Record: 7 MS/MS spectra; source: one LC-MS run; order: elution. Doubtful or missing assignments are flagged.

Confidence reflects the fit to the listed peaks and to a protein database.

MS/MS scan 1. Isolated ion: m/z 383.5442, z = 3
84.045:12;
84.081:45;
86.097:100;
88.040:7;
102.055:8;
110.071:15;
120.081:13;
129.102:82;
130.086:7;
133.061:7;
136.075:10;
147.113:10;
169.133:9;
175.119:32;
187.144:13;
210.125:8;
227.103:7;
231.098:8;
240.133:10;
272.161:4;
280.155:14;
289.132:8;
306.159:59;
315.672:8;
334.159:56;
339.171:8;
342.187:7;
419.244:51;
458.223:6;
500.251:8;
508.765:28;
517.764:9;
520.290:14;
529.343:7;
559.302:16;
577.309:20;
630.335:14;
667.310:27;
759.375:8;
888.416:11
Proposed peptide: IKEEAGTLMR with an M+1 precursor (high, 99%)
Bond coverage: 6 of 9 | Source protein: Laminin subunit gamma-1 (PSYICH_LOCUS1094, A0A9P0G280) | Location: 1445-1454
Explained peaks: 86.097 L/I immonium; 306.159 y2; 419.244 y3; 84.081 K-NH3 immonium; 175.119 y1; 508.765 y9-H2O²⁺; 577.309 y5; 559.302 y5-H2O; 520.290 y4; 630.335 y6-H2O; 280.155 y5-H2O²⁺; 84.045 E-H2O immonium; 888.416 y8-H2O; 517.764 y9²⁺; 210.125 y3²⁺; 289.132 y2-NH3; 759.375 y7-H2O; 102.055 E immonium; 315.672 y6-H2O²⁺; 458.223 internal-KEEA; 272.161 internal-GTL

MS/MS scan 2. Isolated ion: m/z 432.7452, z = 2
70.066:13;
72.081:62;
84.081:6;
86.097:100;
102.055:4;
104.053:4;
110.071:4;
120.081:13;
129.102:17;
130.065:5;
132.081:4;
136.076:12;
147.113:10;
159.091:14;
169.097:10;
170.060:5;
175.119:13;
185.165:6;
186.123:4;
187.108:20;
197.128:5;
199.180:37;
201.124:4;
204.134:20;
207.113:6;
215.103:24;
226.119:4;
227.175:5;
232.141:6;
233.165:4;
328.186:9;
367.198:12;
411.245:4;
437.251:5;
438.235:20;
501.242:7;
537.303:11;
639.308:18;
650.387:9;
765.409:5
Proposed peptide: VDLYIGGK (high, 98%)
Bond coverage: 5 of 7 | Source protein: leucine--tRNA ligase (PSYICH_LOCUS10291, A0A9P0D2H4) | Location: 513-520
Explained peaks: 86.097 L/I immonium; 72.081 V immonium; 215.103 b2; 204.134 y2; 187.108 a2; 129.102 y1-H2O; 136.076 Y immonium; 537.303 y5; 147.113 y1; 650.387 y6; 328.186 b3; 84.081 K-NH3 immonium; 765.409 y7; 186.123 y2-H2O

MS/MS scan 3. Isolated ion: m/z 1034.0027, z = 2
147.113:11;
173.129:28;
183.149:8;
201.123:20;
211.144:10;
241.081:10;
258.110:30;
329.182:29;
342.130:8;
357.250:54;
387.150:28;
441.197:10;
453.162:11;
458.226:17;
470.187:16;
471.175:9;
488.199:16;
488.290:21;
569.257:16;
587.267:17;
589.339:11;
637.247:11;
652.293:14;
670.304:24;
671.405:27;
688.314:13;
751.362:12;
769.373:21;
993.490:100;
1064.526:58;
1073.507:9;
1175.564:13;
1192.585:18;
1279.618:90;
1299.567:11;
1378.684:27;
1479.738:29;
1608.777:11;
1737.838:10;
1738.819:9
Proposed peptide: TVQEETVSQAPC(+57.02)FTMPIK with an M+1 precursor (high, 99%)
Bond coverage: 13 of 17 | Source protein: Titin (PSYICH_LOCUS13344, A0A9P0D1M7) | Location: 1661-1678
Explained peaks: 993.490 y8; 1279.618 y11; 1064.526 y9; 357.250 y3; 258.110 internal-QE; 329.182 b3; 1479.738 y13; 173.129 a2; 387.150 internal-QEE; 1378.684 y12; 670.304 b6-H2O; 488.290 y4; 769.373 b7-H2O; 201.123 b2; 1192.585 y10; 458.226 b4; 587.267 b5; 569.257 b5-H2O; 488.199 internal-QEET; 688.314 b6; 1175.564 y10-NH3; 1608.777 y14; 589.339 y5; 147.113 y1; 637.247 internal-PC(+57.02)FTM; 211.144 internal-PI; 441.197 b4-NH3; 1073.507 b10; 183.149 internal-PI-CO

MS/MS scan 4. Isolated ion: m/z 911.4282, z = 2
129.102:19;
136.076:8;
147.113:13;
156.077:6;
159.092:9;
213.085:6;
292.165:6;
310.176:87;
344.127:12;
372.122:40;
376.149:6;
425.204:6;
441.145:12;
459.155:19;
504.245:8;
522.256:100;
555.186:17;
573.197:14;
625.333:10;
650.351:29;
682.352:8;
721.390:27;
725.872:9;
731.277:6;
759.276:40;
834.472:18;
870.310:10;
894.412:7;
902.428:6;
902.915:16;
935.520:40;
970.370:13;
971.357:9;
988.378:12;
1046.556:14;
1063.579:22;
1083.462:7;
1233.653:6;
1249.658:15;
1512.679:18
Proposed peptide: C(+39.99)DLSNWQTLAKPDYK (medium, 70%)
Explained peaks: 522.256 y4; 310.176 y2; 935.520 y8; 372.122 b3; 759.276 b6; 650.351 y5; 721.390 y6; 1063.579 y9; 129.102 y1-H2O; 459.155 b4; 834.472 y7; 1512.679 b13; 555.186 b5-H2O; 902.915 p-NH3²⁺; 1249.658 y10; 573.197 b5; 1046.556 y9-NH3; 147.113 y1; 970.370 b8-H2O; 344.127 a3; 988.378 b8; 441.145 b4-H2O; 625.333 y10²⁺; 870.310 b7-NH3; 725.872 y12²⁺; 159.092 W immonium; 971.357 b8-NH3; 682.352 y11²⁺; 504.245 y4-H2O; 136.076 Y immonium; 1083.462 b9-H2O; 292.165 y2-H2O; 376.149 internal-PDY; 902.428 p-H2O²⁺; 425.204 y3

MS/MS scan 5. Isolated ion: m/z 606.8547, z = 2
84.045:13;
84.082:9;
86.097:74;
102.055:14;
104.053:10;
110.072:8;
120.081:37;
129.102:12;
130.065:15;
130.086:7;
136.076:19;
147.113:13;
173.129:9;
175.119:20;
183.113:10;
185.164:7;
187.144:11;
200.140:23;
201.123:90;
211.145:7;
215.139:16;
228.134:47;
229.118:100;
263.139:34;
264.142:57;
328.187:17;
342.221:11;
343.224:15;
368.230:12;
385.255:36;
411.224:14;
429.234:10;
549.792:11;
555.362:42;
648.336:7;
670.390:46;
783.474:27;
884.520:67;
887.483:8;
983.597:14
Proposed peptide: DLVTLDGIPIR with an M+1 precursor (high, 99%)
Bond coverage: 7 of 10 | Source protein: TAP-C domain-containing protein (PSYICH_LOCUS13480, A0A9P0D7A0) | Location: 267-277
Explained peaks: 229.118 b2; 201.123 a2; 86.097 L/I immonium; 884.520 y8; 670.390 y6; 555.362 y5; 385.255 y3; 783.474 y7; 175.119 y1; 328.187 b3; 215.139 internal-TL; 411.224 b4-H2O; 983.597 y9; 368.230 y3-NH3; 187.144 internal-TL-CO; 429.234 b4; 211.145 internal-IP

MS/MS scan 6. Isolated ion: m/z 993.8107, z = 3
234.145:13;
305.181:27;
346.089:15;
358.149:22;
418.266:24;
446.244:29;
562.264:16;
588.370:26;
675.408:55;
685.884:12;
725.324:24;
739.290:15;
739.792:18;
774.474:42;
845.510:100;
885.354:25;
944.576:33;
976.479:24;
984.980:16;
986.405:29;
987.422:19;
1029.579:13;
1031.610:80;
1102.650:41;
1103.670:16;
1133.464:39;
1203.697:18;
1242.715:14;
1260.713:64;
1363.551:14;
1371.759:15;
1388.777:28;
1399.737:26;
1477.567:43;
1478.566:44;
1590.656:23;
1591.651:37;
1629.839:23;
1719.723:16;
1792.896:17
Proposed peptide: FREEYC(+57.02)TFNDDIQGTASVAVSGLLASK with an M+1 precursor (fairly high, 90%)
Bond coverage: 19 of 26 | Source protein: Malic enzyme (PSYICH_LOCUS2611, A0A9P0CCI7) | Location: 294-320
Explained peaks: 845.510 y9; 1031.610 y11; 1260.713 y14; 675.408 y7; 1478.566 b11 iso1; 1477.567 b11; 774.474 y8; 1102.650 y12; 1133.464 b8; 1591.651 b12 iso1; 944.576 y10; 986.405 b7; 1388.777 y15; 305.181 y3; 588.370 y6; 885.354 b6; 418.266 y4; 725.324 b5; 1590.656 b12; 1203.697 y13; 739.792 b11²⁺ iso1; 562.264 b4; 739.290 b11²⁺; 1371.759 y15-NH3; 1242.715 y14-H2O; 234.145 y2; 685.884 y15-H2O²⁺

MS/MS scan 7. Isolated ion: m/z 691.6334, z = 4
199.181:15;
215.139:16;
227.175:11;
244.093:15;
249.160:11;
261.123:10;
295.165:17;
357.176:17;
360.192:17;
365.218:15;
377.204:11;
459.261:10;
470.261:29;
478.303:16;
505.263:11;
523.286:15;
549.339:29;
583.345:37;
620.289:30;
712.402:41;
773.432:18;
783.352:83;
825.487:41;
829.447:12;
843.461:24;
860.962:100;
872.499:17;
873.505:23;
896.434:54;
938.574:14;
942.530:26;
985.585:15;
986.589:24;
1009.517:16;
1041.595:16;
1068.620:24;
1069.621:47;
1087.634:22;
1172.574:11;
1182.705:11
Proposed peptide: ILDQIPYVVPPLGLAYIIYDQTEK with an M+2 precursor (high, 99%)
Bond coverage: 13 of 23 | Source protein: Cytochrome b-c1 complex subunit 8 (PSYICH_LOCUS4723, A0A9P0G8J7) | Location: 42-65
Explained peaks: 860.962 y15²⁺; 783.352 y6; 896.434 y7; 583.345 b5; 620.289 y5; 470.261 b4; 549.339 internal-PPLGLA; 942.530 b8; 843.461 b7; 357.176 internal-LDQ; 360.192 internal-PYV; 1041.595 b9; 1009.517 y8; 478.303 internal-PPLGL; 244.093 internal-DQ; 365.218 internal-PPLG; 199.181 a2; 505.263 y4; 227.175 b2; 377.204 y3; 1172.574 y9; 459.261 internal-PYVV; 261.123 internal-PY

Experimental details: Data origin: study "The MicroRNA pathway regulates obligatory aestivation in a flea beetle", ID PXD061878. This one is from Psylliodes chrysocephalus. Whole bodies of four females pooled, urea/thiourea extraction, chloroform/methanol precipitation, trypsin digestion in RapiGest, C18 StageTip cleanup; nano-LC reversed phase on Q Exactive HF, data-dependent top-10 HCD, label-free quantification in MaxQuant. The peptides come from proteins digested with trypsin. Fragmentation | HCD.